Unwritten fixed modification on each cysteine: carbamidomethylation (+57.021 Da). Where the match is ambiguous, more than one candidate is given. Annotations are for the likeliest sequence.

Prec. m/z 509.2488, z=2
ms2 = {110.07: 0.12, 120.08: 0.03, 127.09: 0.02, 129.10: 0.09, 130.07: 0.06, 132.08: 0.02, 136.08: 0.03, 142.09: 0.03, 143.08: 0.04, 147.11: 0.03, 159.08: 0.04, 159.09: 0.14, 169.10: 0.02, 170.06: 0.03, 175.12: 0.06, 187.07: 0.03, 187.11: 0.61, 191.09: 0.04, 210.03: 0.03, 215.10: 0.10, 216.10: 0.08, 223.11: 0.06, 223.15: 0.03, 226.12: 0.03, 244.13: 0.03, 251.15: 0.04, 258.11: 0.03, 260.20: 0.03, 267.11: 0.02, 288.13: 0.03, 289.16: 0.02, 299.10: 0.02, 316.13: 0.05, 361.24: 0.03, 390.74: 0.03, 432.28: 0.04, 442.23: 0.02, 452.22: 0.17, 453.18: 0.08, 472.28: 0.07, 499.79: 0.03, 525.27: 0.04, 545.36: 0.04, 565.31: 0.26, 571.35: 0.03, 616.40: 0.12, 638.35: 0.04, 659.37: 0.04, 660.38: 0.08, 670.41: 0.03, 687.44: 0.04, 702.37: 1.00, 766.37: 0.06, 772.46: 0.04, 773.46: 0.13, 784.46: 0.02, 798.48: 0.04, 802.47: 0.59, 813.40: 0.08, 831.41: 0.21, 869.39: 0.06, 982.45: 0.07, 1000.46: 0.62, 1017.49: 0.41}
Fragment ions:
m/z 175.12: y1 +R
m/z 289.16: y2 +N
m/z 452.22: y3 +Y
m/z 565.31: y4 +L
m/z 702.37: y5 +H
m/z 831.41: y6 +E
m/z 316.13: b2 +WE
m/z 813.40: y6-H2O
m/z 288.13: a2
m/z 1017.49: parent
m/z 110.07: H immonium
m/z 136.08: Y immonium
m/z 159.09: W immonium
Putative peptide: WEHLYNR
Reliability: 0.99
Chemical formula: C47H64N14O12
Calculated monoisotopic mass: 1016.4828 Da
Matched intensity: 39%
Bond coverage: 6 of 6
Protein: Ubiquitin carboxyl-terminal hydrolase 20 (USP20, Q9Y2K6)

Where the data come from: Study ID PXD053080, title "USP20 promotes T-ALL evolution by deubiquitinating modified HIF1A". The material is from Homo sapiens. Conditions of this sample: material: cell lysate immunoprecipitate; genotype: USP20-Flag overexpression; treatment: anti-Flag (USP20-Flag) pull-down. Digestion of the proteins employed trypsin. Run on Orbitrap Exploris 480. Fragment peaks have been charge-reduced to 1+ wherever their charge could be determined.